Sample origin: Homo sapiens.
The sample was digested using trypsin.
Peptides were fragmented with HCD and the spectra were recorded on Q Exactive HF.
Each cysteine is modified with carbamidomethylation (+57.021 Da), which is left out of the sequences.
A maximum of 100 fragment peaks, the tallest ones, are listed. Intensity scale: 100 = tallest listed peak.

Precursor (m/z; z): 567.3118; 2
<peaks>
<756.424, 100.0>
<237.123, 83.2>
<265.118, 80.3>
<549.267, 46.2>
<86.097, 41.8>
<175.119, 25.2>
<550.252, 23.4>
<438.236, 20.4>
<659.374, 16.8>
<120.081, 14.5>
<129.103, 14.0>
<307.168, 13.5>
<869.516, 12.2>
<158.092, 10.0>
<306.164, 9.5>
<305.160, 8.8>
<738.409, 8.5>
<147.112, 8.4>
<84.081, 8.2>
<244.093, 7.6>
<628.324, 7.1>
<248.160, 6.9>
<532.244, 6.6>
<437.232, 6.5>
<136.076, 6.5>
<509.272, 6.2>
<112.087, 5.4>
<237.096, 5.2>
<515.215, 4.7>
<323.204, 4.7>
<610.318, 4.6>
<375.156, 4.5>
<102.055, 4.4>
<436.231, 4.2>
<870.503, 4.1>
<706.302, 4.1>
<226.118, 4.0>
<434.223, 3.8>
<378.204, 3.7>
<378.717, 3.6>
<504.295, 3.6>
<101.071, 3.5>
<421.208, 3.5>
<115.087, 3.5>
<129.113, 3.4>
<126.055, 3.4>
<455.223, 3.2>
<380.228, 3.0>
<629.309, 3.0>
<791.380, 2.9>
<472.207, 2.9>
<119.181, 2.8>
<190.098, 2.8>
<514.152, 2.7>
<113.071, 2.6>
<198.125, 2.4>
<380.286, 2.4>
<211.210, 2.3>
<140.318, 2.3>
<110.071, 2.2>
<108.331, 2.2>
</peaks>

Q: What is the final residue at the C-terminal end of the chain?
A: Lysine, i.e. K.

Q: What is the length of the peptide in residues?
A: The peptide has 10 residues.

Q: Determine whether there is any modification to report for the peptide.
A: No, none to report.

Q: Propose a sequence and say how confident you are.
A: TYIPPKGETK
Match probability: 99%

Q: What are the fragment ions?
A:
- 84.081: K-NH3 immonium
- 86.097: L/I immonium
- 102.055: E immonium
- 129.103: y1-H2O
- 136.076: Y immonium
- 147.112: y1
- 237.123: a2
- 248.160: y2
- 265.118: b2
- 378.204: b3
- 378.717: y7++
- 380.228: int PPKG
- 434.223: y4
- 509.272: int PPKGE
- 610.318: int PPKGET
- 659.374: y6
- 738.409: y7-H2O
- 756.424: y7
- 869.516: y8

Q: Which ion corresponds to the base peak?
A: The m/z 756.424 peak is y7, meaning the last 7 residues (PPKGETK), charge 1+.

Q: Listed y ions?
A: y1, y2, y4, y6, y7 and y8.

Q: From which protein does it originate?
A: High mobility group protein B1 (HMGB1, P09429), residues 77 to 86; number of other genes with the same peptide: 1.

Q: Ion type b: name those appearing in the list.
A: b2 and b3.